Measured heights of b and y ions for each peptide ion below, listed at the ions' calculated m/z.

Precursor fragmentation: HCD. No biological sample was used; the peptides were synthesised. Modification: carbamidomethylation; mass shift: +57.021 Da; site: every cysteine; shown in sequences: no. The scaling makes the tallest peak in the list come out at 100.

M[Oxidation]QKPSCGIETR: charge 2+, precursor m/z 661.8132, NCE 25
175.119 3 y1
276.101 31 b2
276.167 19 y2
404.196 20 b3
405.209 4 y3
460.219 7 y8^2
501.249 2 b4
524.266 20 y9^2
575.315 3 y5
588.281 2 b5
588.296 2 y10^2
822.377 4 y7
918.417 2 b8
919.430 100 y8
1047.460 5 b9
1047.525 8 y9

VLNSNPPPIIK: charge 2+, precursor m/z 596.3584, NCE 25
147.113 4 y1
213.160 15 b2
260.197 4 y2
327.203 11 b3
332.723 2 y6^2
373.281 1 y3
389.745 2 y7^2
414.235 5 b4
433.261 1 y8^2
470.334 3 y4
490.282 6 y9^2
528.278 14 b5
546.824 4 y10^2
567.386 10 y5
625.330 1 b6
664.439 100 y6
722.383 1 b7
778.482 12 y7
819.436 1 b8
865.514 11 y8
932.520 1 b9
979.557 18 y9
1045.604 1 b10
1092.641 1 y10

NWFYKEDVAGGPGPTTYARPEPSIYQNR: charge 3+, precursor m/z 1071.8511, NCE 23
175.119 3 y1
301.130 15 b2
448.198 20 b3
611.261 5 b4
739.356 2 b5
747.378 2 y12^2
797.902 3 y13^2
868.399 6 b6
877.453 6 y7
896.952 2 y15^2
973.990 15 y17^2
983.426 7 b7
1002.500 16 y18^2
1031.011 29 y19^2
1056.003 5 b19^2
1066.530 100 y20^2
1082.494 8 b8
1103.548 5 y9
1104.529 2 b20^2
1116.064 15 y21^2
1153.531 5 b9
1169.050 3 b21^2
1173.577 19 y22^2
1210.553 3 b10
1238.099 32 y23^2
1267.574 4 b11
1302.146 19 y24^2
1317.635 2 b24^2
1383.678 16 y25^2
1457.212 7 y26^2

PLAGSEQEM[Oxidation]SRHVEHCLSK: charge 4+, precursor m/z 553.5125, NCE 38
147.113 92 y1
211.144 100 b2
234.145 75 y2
282.181 31 b3
322.663 8 y5^2
339.203 7 b4
347.229 22 y3
387.184 7 y6^2
426.235 7 b5
436.718 7 y7^2
505.248 8 y8^2
507.260 75 y4
510.238 5 y12^3
568.930 15 b15^3
626.814 26 y10^2
643.956 8 y16^3
644.318 61 y5
667.635 9 y17^3
670.307 8 b12^2
700.332 23 y11^2
764.853 20 y12^2
773.361 50 y6
828.883 27 y13^2
852.892 8 b15^2
872.429 29 y7
893.404 19 y14^2
936.920 7 y15^2
965.431 28 y16^2
1000.949 7 y17^2
1009.488 8 y8

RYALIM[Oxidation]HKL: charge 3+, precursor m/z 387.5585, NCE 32
132.102 6 y1
199.132 2 y3^2
260.197 23 y2
272.649 2 y4^2
320.172 23 b2
329.191 2 y5^2
391.209 100 b3
397.256 23 y3
504.293 99 b4
544.291 17 y4
617.377 14 b5
657.375 5 y5
764.412 3 b6
770.459 1 y6

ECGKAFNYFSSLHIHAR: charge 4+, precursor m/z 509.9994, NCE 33
175.119 27 y1
192.111 2 y3^2
246.156 15 y2
290.081 4 b2
317.183 42 y5^2
373.725 18 y6^2
383.215 52 y3
417.241 24 y7^2
460.757 100 y8^2
496.299 58 y4
534.291 64 y9^2
564.299 2 y14^3
583.306 6 y15^3
615.823 17 y10^2
633.358 53 y5
636.649 3 y16^3
672.844 6 y11^2
693.302 2 b6
746.442 11 y6
781.897 6 y13^2
833.474 13 y7
920.506 18 y8
1067.574 6 y9

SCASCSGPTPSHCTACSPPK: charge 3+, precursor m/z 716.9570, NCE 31
147.113 29 y1
171.113 14 y3^2
244.166 76 y2
248.070 94 b2
319.107 37 b3
341.218 83 y3
406.139 15 b4
428.250 10 y4
529.231 19 y9^2
588.281 12 y5
621.274 52 y11^2
720.324 22 y13^2
748.835 52 y14^2
792.351 51 y15^2
872.366 49 y16^2
915.882 77 y17^2
920.396 25 y8
951.401 100 y18^2
1057.455 15 y9
1241.540 38 y11

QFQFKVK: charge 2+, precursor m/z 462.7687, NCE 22
147.113 55 y1
246.181 36 y2
276.134 39 b2
325.205 16 y5^2
374.276 30 y3
398.739 19 y6^2
404.193 9 b3
521.345 65 y4
551.261 3 b4
649.403 100 y5
679.356 4 b5
778.425 25 b6
796.472 33 y6

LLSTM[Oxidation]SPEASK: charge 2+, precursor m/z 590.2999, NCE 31
147.113 46 y1
227.175 50 b2
234.145 11 y2
314.207 8 b3
383.176 11 y7^2
433.700 9 y8^2
477.216 14 y9^2
531.277 38 y5
533.758 21 y10^2
618.309 31 y6
765.345 25 y7
866.392 21 y8
953.424 100 y9
1066.509 12 y10

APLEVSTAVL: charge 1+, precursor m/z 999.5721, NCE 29
169.097 10 b2
231.170 2 y2
282.181 14 b3
302.207 1 y3
403.255 1 y4
411.224 88 b4
490.287 2 y5
510.292 100 b5
589.356 4 y6
597.324 26 b6
698.372 33 b7
718.398 1 y7
769.409 62 b8
868.477 36 b9
928.535 1 y9

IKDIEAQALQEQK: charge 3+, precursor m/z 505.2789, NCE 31
147.113 13 y1
242.186 8 b2
266.640 1 y4^2
275.171 24 y2
300.174 5 b5^2
323.182 8 y5^2
335.692 11 b6^2
357.213 14 b3
358.701 1 y6^2
399.721 9 b7^2
404.214 22 y3
435.240 3 b8^2
470.297 7 b4
532.273 60 y4
599.340 23 b5
645.357 73 y5
670.377 26 b6
700.873 6 y12^2
716.394 100 y6
798.436 20 b7
844.452 8 y7
869.473 24 b8
915.489 5 y8
982.557 2 b9
1044.532 1 y9
1272.643 1 y11

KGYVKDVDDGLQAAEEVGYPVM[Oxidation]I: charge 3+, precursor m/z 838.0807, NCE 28
132.102 4 y1
279.137 100 y2
378.206 8 y3
448.255 12 b4
475.258 100 y4
595.806 5 b11^2
638.322 7 y5
659.836 12 b12^2
695.343 20 y6
695.354 20 b13^2
730.873 12 b14^2
794.412 7 y7
795.394 19 b15^2
859.915 38 b16^2
909.449 13 b17^2
937.960 41 b18^2
1019.492 41 b19^2
1020.500 14 b9
1068.018 4 b20^2
1077.521 4 b10
1117.552 9 b21^2
1190.605 10 b11
1318.664 4 b12
1389.701 4 b13

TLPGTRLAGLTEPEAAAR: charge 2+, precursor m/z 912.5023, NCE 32
175.119 100 y1
215.139 22 b2
388.230 38 y4
614.326 73 y6
743.368 11 y7
805.436 31 y16^2
844.416 17 y8
1014.521 30 y10
1085.559 29 y11
1198.643 23 y12
1210.679 40 b12
1436.774 25 b14
1512.813 14 y15
1649.886 12 b17